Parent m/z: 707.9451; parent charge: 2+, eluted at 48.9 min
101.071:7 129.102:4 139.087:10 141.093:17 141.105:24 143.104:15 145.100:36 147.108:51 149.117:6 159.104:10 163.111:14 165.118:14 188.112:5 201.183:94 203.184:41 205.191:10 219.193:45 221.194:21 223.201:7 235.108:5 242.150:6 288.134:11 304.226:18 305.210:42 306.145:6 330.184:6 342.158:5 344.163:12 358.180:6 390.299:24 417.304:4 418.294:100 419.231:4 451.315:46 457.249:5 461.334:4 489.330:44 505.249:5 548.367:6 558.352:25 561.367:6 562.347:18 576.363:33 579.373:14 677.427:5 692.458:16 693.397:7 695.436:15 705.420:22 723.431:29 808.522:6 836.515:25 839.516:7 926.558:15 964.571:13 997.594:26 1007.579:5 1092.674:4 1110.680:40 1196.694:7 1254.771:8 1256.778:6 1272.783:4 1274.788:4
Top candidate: (+304.21)-IASFLQK(+304.21)
Estimated confidence: 0.99
Modified residues: an iTRAQ 8-plex tag on the N-terminus and an iTRAQ 8-plex tag on K7; Calculated monoisotopic mass: 1413.8805 Da; Precursor mass error: -3.4 ppm; Bonds covered: 6 of 6; Neutral mass: 1413.876 Da; Residues whose order the peaks leave open: none
Fragment annotation:
- 101.071: Imm-Q
- 235.108: int. SF
- 242.150: int. LQ
- 288.134: int. ASF-H2O
- 305.210: whole tag
- 306.145: int. ASF
- 390.299: a1+
- 418.294: b1+
- 451.315: y1+
- 461.334: a2+
- 489.330: b2+
- 548.367: a3+
- 558.352: b3-H2O+
- 561.367: y2-H2O+
- 562.347: y2-NH3+
- 576.363: b3+
- 579.373: y2+
- 692.458: y3+
- 695.436: a4+
- 705.420: b4-H2O+
- 723.431: b4+
- 808.522: a5+
- 836.515: b5+
- 839.516: y4+
- 926.558: y5+
- 964.571: b6+
- 997.594: y6+

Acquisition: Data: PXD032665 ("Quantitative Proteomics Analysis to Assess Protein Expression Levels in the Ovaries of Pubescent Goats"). Species: Capra hircus. Protein cleavage by trypsin. Acquisition was done on Q Exactive HF.